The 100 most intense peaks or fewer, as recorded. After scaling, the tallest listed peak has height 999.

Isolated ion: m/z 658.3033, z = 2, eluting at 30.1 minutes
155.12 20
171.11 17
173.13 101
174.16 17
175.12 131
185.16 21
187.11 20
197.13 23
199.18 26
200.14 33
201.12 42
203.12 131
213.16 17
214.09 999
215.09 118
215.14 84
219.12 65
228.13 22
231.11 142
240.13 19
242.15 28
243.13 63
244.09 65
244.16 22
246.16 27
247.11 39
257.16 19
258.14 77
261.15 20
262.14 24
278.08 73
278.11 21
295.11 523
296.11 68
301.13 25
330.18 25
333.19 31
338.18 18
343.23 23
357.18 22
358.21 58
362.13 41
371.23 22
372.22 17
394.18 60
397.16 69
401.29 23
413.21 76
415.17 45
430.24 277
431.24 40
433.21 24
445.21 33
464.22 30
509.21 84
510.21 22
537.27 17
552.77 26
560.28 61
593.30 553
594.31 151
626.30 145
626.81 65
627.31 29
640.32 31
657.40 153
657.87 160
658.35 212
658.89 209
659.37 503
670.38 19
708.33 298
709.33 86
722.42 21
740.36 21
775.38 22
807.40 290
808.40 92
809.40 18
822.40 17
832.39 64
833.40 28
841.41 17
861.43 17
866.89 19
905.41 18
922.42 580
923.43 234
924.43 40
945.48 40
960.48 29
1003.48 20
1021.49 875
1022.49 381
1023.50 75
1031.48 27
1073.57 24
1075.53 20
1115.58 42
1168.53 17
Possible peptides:
  FMTEVDYPGTR	98%
Modifications: none | Elemental formula: C58H86N14O19S | Calculated mass: 1314.5914 Da | Precursor error: +0.5 ppm | Cleavages seen: 7 of 10 | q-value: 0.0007 | Precursor neutral mass: 1314.592 Da
Fragment annotation:
- 175.12: y_1
- 333.19: y_3
- 413.21: y_4-17
- 430.24: y_4
- 431.24: y_4 isotope
- 509.21: b_4
- 510.21: b_4 isotope
- 593.30: y_5
- 594.31: y_5 isotope
- 708.33: y_6
- 709.33: y_6 isotope
- 807.40: y_7
- 808.40: y_7 isotope
- 809.40: y_7 2nd isotope
- 1168.53: y_10

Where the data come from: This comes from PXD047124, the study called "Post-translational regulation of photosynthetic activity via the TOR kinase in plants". The sample is from Nicotiana benthamiana. Peptides were generated by digestion with trypsin. Setup: Q Exactive, HCD.